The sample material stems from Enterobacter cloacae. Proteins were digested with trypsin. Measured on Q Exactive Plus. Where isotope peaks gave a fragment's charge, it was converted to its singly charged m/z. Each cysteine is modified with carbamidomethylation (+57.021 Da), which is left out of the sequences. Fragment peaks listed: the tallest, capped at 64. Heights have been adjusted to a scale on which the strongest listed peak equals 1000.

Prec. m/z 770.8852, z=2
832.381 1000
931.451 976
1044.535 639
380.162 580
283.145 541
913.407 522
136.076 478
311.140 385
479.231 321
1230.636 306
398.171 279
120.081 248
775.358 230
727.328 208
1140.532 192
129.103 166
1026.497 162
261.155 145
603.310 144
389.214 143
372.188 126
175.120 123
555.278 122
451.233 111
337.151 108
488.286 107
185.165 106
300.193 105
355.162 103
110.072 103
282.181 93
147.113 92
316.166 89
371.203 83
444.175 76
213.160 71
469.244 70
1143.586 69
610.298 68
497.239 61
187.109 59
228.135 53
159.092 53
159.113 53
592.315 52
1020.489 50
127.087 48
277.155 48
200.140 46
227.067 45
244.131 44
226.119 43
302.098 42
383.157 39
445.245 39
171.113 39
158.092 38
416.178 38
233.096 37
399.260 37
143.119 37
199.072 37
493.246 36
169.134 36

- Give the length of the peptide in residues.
  Its length is 14 residues.

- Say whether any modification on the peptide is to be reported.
  Modifications to report: none.

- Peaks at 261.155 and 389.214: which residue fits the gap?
  The observed gap, 128.059, agrees with the residue mass of glutamine (Q), 128.059.

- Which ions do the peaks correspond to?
  147.113: y1 +K
261.155: y2 +N
389.214: y3 +Q
488.286: y4 +V
603.310: y5 +D
775.358: y7 +GD
832.381: y8 +G
931.451: y9 +V
1044.535: y10 +I
1230.636: y12 +SV
311.140: b2 +YF
398.171: b3 +S
497.239: b4 +V
129.103: y1-H2O
244.131: y2-NH3
371.203: y3-H2O
372.188: y3-NH3
380.162: b3-H2O
479.231: b4-H2O
592.315: b5-H2O
283.145: a2
469.244: a4
159.113: internal SV-CO
185.165: internal VI-CO
187.109: internal SV
200.140: internal VQ-CO
213.160: internal VI
228.135: internal VQ
282.181: internal SVI-H2O
300.193: internal SVI
399.260: internal SVIV
120.081: imm F
136.076: imm Y

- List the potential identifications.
  YFSVIVGGDDVQNK - 99%

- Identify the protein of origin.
  Phosphoglycolate phosphatase (gph, A0ABD0BLU1), residues 154 to 167 (other genes whose proteins hold it: 2).